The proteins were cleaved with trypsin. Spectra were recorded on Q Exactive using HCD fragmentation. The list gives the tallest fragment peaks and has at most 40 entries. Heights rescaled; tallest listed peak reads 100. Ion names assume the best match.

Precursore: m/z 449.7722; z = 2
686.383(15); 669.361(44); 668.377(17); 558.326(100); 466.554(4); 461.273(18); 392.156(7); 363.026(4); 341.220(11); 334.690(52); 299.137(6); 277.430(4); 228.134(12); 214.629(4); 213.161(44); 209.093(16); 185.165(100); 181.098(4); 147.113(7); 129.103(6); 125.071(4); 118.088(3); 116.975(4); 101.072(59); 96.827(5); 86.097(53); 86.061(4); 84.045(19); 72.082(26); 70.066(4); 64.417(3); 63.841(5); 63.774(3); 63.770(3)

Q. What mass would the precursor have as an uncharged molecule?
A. Using (m/z − 1.00728) × 2, the mass is 897.530 Da.

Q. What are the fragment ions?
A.
| m/z | ion |
|---|---|
| 70.066 | imm. P |
| 72.082 | imm. V |
| 84.045 | imm. Q-NH3 |
| 86.097 | imm. L/I |
| 101.072 | imm. Q |
| 129.103 | y1-H2O |
| 147.113 | y1 |
| 185.165 | a2 |
| 213.161 | b2 |
| 228.134 | int(VQ) |
| 299.137 | int(PGGS) |
| 334.690 | y7-H2O(2+) |
| 341.220 | b3 |
| 461.273 | y5 |
| 558.326 | y6 |
| 668.377 | y7-H2O |
| 669.361 | y7-NH3 |
| 686.383 | y7 |

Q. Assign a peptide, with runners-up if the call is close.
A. LVQPGGSLK
How sure: 98%
Alternative assignments: n/a

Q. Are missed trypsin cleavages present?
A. None present.